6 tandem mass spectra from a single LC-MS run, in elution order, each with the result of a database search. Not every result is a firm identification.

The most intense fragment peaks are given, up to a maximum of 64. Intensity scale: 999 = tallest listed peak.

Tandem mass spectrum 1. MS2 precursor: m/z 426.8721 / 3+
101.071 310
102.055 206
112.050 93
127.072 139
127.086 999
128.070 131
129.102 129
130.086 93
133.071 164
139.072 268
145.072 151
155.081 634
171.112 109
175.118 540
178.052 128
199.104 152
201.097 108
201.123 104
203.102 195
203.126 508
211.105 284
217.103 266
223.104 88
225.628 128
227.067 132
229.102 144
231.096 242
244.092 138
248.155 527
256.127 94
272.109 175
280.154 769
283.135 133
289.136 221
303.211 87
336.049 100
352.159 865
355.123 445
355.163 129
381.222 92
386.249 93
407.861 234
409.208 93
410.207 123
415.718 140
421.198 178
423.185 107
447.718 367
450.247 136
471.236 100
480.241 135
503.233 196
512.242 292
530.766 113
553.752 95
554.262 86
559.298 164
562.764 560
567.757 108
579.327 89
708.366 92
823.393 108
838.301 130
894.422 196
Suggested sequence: GPTEADELM[+31.9898]KR
Confidence: probable
Ions assigned: immonium E (102.055), a2 (127.086), b2 (155.081), y1 (175.118), b3 (256.127), y2 (303.211), y10 3+ (407.861), parent-NH3 3+ (421.198), y7 2+ (447.718), y8-H2O 2+ (503.233), y8 2+ (512.242), y9-H2O 2+ (553.752), y9 2+ (562.764), y4 (579.327), y5 (708.366), y6 (823.393), y7 (894.422)

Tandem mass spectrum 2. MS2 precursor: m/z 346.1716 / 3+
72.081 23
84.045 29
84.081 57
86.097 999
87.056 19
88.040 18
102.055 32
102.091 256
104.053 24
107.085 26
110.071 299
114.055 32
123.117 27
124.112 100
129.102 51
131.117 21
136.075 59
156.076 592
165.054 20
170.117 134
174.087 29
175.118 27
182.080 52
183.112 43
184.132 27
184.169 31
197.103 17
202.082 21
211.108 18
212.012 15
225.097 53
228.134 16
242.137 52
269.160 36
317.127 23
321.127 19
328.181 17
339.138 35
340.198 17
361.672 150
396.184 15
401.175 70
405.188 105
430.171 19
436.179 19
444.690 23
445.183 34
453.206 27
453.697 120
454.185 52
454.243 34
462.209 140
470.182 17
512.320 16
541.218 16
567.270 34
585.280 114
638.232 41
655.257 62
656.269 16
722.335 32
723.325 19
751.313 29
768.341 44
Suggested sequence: LNSHMNALH
Confidence: secure
Ions assigned: immonium L/I (86.097), immonium N (87.056), immonium M (104.053), immonium H (110.071), y1 (156.076), internal NS-CO (174.087), internal SH-CO (197.103), internal NS (202.082), b2-NH3 (211.108), internal SH (225.097), b2 (228.134), y2 (269.160), internal MNA (317.127), internal NSH-H2O (321.127), internal NSH (339.138), y3 (340.198), y6 2+ (361.672), y7-H2O 2+ (396.184), y7 2+ (405.188), y8-H2O 2+ (453.206), y8-NH3 2+ (453.697), internal HMNA (454.185), y4 (454.243), y8 2+ (462.209), internal NSHM (470.182), y5 (585.280), y6 (722.335), b7-NH3 (751.313), b7 (768.341)

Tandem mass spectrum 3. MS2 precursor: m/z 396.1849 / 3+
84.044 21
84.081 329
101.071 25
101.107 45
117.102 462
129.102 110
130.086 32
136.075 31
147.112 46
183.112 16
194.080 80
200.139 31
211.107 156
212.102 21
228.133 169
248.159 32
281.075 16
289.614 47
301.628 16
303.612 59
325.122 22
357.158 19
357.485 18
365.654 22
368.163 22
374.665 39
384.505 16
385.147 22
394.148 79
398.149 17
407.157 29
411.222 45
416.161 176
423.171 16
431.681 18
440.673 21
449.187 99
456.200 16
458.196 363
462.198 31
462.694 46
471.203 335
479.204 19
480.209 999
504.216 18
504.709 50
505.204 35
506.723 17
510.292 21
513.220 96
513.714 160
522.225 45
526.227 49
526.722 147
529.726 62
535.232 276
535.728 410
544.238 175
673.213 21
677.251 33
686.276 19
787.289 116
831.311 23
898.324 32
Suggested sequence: VQPNEAVYTK with a calcium ion in place of two protons (+37.947 Da) (unlocalised)
Confidence: probable
Ions assigned: immonium Q-NH3 (84.044), immonium K-NH3 (84.081), immonium Q (101.071), immonium K (101.107), y1-H2O (129.102), y1-NH3 (130.086), immonium Y (136.075), y1 (147.112), a2 (200.139), b2-NH3 (211.107), internal PN (212.102), b2 (228.133), y2 (248.159), y6-H2O 2+ (365.654), y6 2+ (374.665), y3 (411.222), y7-NH3 2+ (423.171), y7 2+ (431.681), y8-H2O 2+ (471.203), y8 2+ (480.209), y4 (510.292), y9-H2O 2+ (535.232), y9-NH3 2+ (535.728), y9 2+ (544.238), b6 (677.251)

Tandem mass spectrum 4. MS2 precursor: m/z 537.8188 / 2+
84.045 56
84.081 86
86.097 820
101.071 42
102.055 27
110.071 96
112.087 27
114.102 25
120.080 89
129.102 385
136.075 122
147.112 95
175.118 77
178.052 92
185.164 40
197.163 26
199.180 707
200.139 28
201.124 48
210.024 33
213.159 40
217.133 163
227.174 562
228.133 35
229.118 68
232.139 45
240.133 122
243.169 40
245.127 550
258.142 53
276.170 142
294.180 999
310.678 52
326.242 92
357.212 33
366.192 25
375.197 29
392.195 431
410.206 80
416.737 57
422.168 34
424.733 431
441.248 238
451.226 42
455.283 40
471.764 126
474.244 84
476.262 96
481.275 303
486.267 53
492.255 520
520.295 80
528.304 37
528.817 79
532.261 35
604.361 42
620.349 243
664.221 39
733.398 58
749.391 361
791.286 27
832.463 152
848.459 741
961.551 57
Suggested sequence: IIVEKP[+15.9949]FGR
Confidence: favoured
Ions assigned: immonium E-H2O (84.045), immonium K-NH3 (84.081), immonium L/I (86.097), immonium E (102.055), immonium R-NH3 (112.087), immonium F (120.080), y1 (175.118), internal IV-CO (185.164), a2 (199.180), internal VE-CO (201.124), internal IV (213.159), b2 (227.174), internal VE (229.118), y2 (232.139), internal EK-H2O (240.133), internal EK (258.142), y5 2+ (310.678), b3 (326.242), internal VEK (357.212), y6-H2O 2+ (366.192), y6 2+ (375.197), y7 2+ (424.733), b4 (455.283), y4-H2O (474.244), y8 2+ (481.275), y4 (492.255), parent-H2O 2+ (528.817), y5 (620.349), y6 (749.391), y7 (848.459), y8 (961.551)

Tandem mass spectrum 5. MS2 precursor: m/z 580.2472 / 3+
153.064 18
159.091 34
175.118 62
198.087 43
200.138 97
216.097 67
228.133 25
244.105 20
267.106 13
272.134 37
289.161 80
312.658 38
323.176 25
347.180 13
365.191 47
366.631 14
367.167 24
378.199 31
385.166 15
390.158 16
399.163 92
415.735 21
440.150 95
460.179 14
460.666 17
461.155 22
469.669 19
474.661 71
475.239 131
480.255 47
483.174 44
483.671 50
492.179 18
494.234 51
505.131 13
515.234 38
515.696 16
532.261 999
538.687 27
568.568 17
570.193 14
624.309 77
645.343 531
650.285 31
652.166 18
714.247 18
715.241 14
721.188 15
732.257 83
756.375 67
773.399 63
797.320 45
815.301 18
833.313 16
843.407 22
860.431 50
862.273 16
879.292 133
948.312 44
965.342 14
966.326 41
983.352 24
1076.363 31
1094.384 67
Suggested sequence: NIHESC[+47.9847]M[+15.9949]SQIGWNR
Confidence: probable
Ions assigned: immonium W (159.091), y1 (175.118), internal SQ-H2O (198.087), a2 (200.138), internal SQ (216.097), b2 (228.133), internal GW (244.105), internal HE (267.106), y2-NH3 (272.134), y2 (289.161), y5 2+ (323.176), b3-H2O (347.180), b3 (365.191), b6 2+ (366.631), b7 2+ (440.150), b8-H2O 2+ (474.661), y3 (475.239), b8 2+ (483.671), b4 (494.234), internal HESC[+47.9847] (505.131), y4-NH3 (515.234), y4 (532.261), b9-H2O 2+ (538.687), y5 (645.343), b6-H2O (714.247), b6 (732.257), y6-NH3 (756.375), y6 (773.399), b7-CH4SO (815.301), y7-NH3 (843.407), y7 (860.431), b7-NH3 (862.273), b7 (879.292), b8-H2O (948.312), b8 (966.326), b9-H2O (1076.363), b9 (1094.384)

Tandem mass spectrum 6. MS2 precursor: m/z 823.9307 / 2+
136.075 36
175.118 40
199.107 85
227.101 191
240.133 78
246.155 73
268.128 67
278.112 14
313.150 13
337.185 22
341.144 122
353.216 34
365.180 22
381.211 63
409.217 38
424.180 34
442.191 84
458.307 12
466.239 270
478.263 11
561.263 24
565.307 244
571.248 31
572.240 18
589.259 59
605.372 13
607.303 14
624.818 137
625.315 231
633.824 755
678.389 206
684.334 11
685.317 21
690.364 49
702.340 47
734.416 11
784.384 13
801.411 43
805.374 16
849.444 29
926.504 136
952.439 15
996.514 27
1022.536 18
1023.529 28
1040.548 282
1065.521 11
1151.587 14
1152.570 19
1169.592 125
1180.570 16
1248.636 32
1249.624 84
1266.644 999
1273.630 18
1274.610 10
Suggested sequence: D[-18.0106]GLLPENTFIVGYAR
Confidence: probable
Ions assigned: immonium Y (136.075), y1 (175.118), internal PE-CO (199.107), internal PE (227.101), a3 (240.133), y2 (246.155), b3 (268.128), internal PEN (341.144), a4 (353.216), b4 (381.211), y3 (409.217), internal PENT (442.191), y4 (466.239), b5 (478.263), y5 (565.307), internal PENTF (589.259), b6 (607.303), y11-H2O 2+ (624.818), y11-NH3 2+ (625.315), y11 2+ (633.824), y6 (678.389), y12 2+ (690.364), internal PENTFI (702.340), b8-NH3 (805.374), y8 (926.504), b9-NH3 (952.439), y9-H2O (1022.536), y9-NH3 (1023.529), y9 (1040.548), b10-NH3 (1065.521), y10-H2O (1151.587), y10-NH3 (1152.570), y10 (1169.592), y11-H2O (1248.636), y11-NH3 (1249.624), y11 (1266.644)

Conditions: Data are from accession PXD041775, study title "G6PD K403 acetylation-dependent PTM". Biological source: Homo sapiens. Recorded for this sample: strain: HEK293T; material: immunoprecipitated Flag-tagged G6PD (gel band); extract: anti-Flag immunoprecipitation, in-gel tryptic digest. Proteolysis was carried out with trypsin. Instrument used: Q Exactive. Fragmentation used: HCD.